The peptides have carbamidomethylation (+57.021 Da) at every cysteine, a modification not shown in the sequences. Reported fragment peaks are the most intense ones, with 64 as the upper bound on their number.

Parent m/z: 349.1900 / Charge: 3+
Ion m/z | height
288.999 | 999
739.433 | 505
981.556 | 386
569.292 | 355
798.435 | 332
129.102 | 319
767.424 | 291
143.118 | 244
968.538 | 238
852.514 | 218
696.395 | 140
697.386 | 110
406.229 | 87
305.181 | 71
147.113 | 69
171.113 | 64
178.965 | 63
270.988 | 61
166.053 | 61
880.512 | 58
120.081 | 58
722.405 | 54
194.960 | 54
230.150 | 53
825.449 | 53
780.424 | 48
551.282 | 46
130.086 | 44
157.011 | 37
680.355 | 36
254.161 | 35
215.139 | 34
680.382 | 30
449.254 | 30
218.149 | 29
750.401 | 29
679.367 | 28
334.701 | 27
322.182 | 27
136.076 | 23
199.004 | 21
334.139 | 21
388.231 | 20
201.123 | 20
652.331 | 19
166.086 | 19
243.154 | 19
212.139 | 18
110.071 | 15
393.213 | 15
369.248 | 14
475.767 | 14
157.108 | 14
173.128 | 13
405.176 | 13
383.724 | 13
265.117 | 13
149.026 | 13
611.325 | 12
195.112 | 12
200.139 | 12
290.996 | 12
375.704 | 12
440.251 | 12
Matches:
#1 RPRQTGALM[+15.9949] (prob. 90%)
Theoretical neutral mass: 1044.5498 Da
Mass error: -1.6 ppm
Bonds covered: 4 of 8
Neutral mass: 1044.548 Da
Residues whose order the peaks leave open: R1-P2, R3-G6
Interpreted peaks: 166.053 is y1; 254.161 is b2; 696.395 is b6; 767.424 is b7; 880.512 is b8; 215.139 is y2-CH4SO; 679.367 is b6-NH3; 750.401 is b7-NH3; 375.704 is b7-NH3^2; 739.433 is a7; 852.514 is a8

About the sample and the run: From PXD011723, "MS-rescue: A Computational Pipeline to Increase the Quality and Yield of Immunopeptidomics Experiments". The analysed material came from Homo sapiens. Protease treatment was omitted before the peptides were measured. Instrument used: Orbitrap Fusion Lumos.